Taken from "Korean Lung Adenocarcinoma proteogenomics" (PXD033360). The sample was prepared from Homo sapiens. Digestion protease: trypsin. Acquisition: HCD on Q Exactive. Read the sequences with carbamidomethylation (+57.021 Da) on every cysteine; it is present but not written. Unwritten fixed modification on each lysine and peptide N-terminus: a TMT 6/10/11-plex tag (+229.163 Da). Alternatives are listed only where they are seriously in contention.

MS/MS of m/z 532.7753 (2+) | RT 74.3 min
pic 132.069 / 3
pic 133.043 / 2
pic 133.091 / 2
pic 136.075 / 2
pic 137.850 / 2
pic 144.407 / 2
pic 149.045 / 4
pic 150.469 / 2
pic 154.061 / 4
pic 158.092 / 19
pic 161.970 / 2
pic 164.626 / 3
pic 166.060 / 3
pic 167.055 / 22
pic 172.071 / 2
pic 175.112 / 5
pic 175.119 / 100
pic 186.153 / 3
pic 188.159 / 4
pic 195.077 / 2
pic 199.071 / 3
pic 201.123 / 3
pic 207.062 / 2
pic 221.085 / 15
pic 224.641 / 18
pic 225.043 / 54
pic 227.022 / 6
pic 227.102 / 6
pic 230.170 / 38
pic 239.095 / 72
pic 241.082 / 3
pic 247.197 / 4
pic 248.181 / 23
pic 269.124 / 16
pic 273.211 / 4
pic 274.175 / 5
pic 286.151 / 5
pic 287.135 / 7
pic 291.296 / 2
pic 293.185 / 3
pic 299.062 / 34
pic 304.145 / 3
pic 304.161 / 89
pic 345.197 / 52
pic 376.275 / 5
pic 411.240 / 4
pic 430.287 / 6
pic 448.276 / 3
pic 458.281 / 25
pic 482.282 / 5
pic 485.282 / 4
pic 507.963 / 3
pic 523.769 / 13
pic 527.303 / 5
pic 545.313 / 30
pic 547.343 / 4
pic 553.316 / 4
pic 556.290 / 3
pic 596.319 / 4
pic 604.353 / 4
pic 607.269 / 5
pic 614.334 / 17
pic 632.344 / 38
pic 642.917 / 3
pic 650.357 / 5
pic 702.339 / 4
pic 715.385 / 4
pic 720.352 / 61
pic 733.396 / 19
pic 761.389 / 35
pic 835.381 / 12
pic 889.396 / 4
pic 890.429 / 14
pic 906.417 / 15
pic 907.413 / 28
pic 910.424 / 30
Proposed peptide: DLSSEER [secure]
Modifications: only the fixed ones | Calculated monoisotopic mass: 1063.5349 Da | Precursor error: +1.1 ppm | Backbone bonds with an ion: 6 of 6 | Source protein: Inositol hexakisphosphate and diphosphoinositol-pentakisphosphate kinase 2 (PPIP5K2, O43314) | Location: 880-886 | Protein's organism: Homo sapiens | Precursor neutral mass: 1063.536 Da | Order taken from the database: none
Annotated peaks:
175.119: y_1+
304.161: y_2+
607.269: y_5+
720.352: y_6+
345.197: b_1+
458.281: b_2+
545.313: b_3+
632.344: b_4+
761.389: b_5+
890.429: b_6+
158.092: y_1-NH3+
286.151: y_2-H2O+
287.135: y_2-NH3+
702.339: y_6-H2O+
527.303: b_3-H2O+
614.334: b_4-H2O+
430.287: a_2+
604.353: a_4+
733.396: a_5+
523.769: precursor-H2O++
201.123: int. LS
230.170: intact tag